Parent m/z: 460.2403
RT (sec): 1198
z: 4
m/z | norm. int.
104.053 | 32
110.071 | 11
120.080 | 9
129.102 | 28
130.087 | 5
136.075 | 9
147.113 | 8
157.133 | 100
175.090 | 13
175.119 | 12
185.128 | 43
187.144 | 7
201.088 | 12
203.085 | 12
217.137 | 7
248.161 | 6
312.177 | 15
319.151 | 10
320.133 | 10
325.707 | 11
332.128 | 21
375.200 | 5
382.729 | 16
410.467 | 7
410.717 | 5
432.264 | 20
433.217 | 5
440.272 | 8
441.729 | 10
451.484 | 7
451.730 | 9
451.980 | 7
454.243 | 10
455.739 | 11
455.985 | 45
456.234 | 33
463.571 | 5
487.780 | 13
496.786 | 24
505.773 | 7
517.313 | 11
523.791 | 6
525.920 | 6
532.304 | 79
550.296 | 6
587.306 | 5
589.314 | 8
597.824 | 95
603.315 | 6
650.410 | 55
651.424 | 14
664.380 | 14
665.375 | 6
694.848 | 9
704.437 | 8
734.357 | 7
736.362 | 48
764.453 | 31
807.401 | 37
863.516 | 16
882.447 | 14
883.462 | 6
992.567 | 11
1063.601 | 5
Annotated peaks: 455.985 -> precursor-NH3^4, 456.234 -> precursor-NH3^4+i, 104.053 -> M immonium, 129.102 -> y1-H2O, 664.380 -> y5, 882.447 -> y7, 455.739 -> precursor-H2O^4, 517.313 -> y4, 110.071 -> H immonium, 441.729 -> y7^2, 320.133 -> b3-NH3, 319.151 -> b3-H2O, 694.848 -> y11^2, 136.075 -> Y immonium, 120.080 -> F immonium, 147.113 -> y1, 410.467 -> y13^4, 505.773 -> y8^2, 587.306 -> y9^2, 130.087 -> y1-NH3, 463.571 -> y11^3, 433.217 -> b4-NH3, 410.717 -> y13^4+i
Sequence: QAHISQYKSMFDRVK - 99%
Mods: none
Monoisotopic mass: 1836.9305 Da
Protein: Glycosyl hydrolase (Amuc_1120, B2UR61)
Organism: Akkermansia muciniphila

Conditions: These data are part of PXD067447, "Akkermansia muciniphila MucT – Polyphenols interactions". Sample: Akkermansia muciniphila ATCC BAA-835. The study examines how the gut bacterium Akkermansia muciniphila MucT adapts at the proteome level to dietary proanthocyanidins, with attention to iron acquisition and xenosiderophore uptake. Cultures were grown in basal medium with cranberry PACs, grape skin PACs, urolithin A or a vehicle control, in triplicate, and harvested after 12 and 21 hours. The sample: strain: MucT (ATCC BAA-835); material: cells; medium: basal medium; treatment: vehicle control; time: 21 h. Digestion protease: trypsin. MS2 spectra: HCD, acquired on Orbitrap Exploris 480.